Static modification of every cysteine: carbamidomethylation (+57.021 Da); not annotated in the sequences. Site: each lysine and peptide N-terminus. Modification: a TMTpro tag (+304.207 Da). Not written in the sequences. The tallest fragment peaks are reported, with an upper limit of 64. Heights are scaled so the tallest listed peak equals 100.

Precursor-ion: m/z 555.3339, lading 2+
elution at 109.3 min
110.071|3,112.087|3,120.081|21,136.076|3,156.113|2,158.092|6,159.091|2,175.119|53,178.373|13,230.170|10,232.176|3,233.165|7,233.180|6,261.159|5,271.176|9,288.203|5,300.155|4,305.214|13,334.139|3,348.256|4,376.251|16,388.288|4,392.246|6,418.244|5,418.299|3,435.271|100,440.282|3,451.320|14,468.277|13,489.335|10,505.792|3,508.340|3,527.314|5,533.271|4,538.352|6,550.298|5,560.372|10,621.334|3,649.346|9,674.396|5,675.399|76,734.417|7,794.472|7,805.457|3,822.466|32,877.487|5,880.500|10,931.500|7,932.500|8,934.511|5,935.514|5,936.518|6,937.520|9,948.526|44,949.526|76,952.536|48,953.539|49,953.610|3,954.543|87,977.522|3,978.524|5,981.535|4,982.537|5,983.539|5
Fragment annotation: 175.119 = y1, 288.203 = y2, 435.271 = y3, 550.298 = y4, 621.334 = y5, 734.417 = y6, 376.251 = b1, 489.335 = b2, 560.372 = b3, 675.399 = b4, 822.466 = b5, 158.092 = y1-NH3, 271.176 = y2-NH3, 418.244 = y3-NH3, 533.271 = y4-NH3, 348.256 = a1, 794.472 = a5, 233.165 = internal FI-CO, 261.159 = internal FI, 300.155 = internal LAD, 334.139 = internal ADF, 112.087 = imm R-NH3, 120.081 = imm F, 305.214 = tag ion
Interpretation: ALADFIR, near certain
Mods: only the fixed ones; Formula: C45[13C]7H85N11[15N]2O13; Monoisotopic mass: 1108.6565 Da; Backbone bonds with an ion: 6 of 6; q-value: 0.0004; Source protein: Carboxypeptidase B (Cpb1, B2RS76); Position in protein: 283-289; Residues whose order the peaks leave open: none

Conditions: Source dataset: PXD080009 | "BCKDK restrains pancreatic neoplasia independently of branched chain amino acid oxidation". In terms of species, the sample is from Mus musculus. Sample conditions: material: pancreas tissue; extract: phosphopeptide enrichment (Fe-NTA). Enzymatic digestion was performed using trypsin. Which instrument and fragmentation? Orbitrap Fusion Lumos and HCD.